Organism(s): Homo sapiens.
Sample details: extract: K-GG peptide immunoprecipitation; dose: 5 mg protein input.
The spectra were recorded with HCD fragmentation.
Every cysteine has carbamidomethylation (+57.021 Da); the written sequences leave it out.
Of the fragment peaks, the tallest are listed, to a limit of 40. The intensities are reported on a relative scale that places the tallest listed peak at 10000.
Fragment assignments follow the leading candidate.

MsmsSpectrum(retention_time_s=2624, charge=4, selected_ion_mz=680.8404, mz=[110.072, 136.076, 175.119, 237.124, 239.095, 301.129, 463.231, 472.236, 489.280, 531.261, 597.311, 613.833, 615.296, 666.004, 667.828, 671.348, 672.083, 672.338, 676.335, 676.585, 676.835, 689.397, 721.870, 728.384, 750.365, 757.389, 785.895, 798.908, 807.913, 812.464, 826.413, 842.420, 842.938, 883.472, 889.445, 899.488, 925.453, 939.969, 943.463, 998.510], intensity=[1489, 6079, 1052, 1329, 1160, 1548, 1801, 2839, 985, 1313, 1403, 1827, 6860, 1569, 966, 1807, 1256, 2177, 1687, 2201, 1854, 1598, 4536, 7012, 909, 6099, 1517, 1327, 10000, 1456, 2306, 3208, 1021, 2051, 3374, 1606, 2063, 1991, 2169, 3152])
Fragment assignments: y11^2+ = 613.833, y12^2+ +D = 671.348, y13^2+ +T = 721.870, y14^2+ +A = 757.389, y15^2+ +T = 807.913, y16^2+ +Y = 889.445, y17^2+ +T = 939.969, b2 +HY = 301.129, b5 +TVN = 615.296, b6 +L = 728.384, b7 +N = 842.420, b8 +T = 943.463, b8^2+ = 472.236, y15-H2O^2+ = 798.908, b8-H2O = 925.453, b8-H2O^2+ = 463.231, precursor-H2O^4+ = 676.335, precursor-NH3^4+ = 676.585, imm. H = 110.072, imm. Y = 136.076, precursor-NH3^4+ iso1 = 676.835
Candidate peptides:
1) HYTVNLNTYTATDTKGHSLSVQ[+0.9840]RL (0.90)
Modified residues: deamidation on Q22; Mass error: -8.8 ppm; Matched intensity: 71%; Bonds covered: 10 of 23; Source protein: Protein mono-ADP-ribosyltransferase PARP14 (PARP14, Q460N5)